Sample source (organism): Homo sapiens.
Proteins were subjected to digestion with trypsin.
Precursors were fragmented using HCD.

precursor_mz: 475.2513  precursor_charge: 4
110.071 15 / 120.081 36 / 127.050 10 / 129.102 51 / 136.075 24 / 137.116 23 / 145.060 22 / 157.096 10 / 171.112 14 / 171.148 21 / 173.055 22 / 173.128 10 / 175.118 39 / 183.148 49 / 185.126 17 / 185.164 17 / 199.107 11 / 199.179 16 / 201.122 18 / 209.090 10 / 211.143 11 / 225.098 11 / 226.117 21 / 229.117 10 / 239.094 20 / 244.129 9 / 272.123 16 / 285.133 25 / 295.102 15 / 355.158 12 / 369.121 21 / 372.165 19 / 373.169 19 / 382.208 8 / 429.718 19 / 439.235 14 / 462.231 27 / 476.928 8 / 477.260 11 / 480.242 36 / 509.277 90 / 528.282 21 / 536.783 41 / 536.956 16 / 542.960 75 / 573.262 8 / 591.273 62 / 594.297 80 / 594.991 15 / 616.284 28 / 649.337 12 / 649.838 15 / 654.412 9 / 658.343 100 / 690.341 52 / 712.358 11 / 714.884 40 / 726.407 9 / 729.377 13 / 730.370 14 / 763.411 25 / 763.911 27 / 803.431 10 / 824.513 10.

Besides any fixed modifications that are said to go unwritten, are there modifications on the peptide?
Modifications to report: none.

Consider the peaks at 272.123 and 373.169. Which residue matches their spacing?
Here the gap is 101.046, a match for threonine (T) with its residue mass of 101.048.

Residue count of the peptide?
17 residues.

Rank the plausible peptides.
DGVTPIKDLTAHFRGDR
Assignment confidence: 99%

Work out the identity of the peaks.
175.118 y_1+, 429.718 y_7++, 480.242 y_8++, 536.783 y_9++, 594.297 y_10++, 658.343 y_11++, 439.235 y_11+++, 714.884 y_12++, 476.928 y_12+++, 763.411 y_13++, 509.277 y_13+++, 542.960 y_14+++, 594.991 y_16+++, 173.055 b_2+, 272.123 b_3+, 373.169 b_4+, 536.956 b_15+++, 649.337 y_11-H2O++, 355.158 b_4-H2O+, 145.060 a_2+, 244.129 a_3+, 129.102 GV-CO internal, 157.096 GV internal, 171.112 TP-CO internal, 173.128 VT-CO internal, 183.148 PI-CO internal, 199.107 TP internal, 201.122 VT internal, 211.143 PI internal, 229.117 DL internal, 285.133 HF internal, 110.071 Imm-H, 120.081 Imm-F, 477.260 y_12+++ isotope, 649.838 y_11-H2O++ isotope, 763.911 y_13++ isotope

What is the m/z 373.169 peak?
The peak at m/z 373.169 is b_4+: the first 4 residues (DGVT), charge 1+.

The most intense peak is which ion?
At m/z 658.343: y_11++, corresponding to the last 11 residues (KDLTAHFRGDR), charge 2+.

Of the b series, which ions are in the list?
b2, b3, b4 and b15.

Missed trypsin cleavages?
Cleavage was missed after K7 and R14, for a total of 2.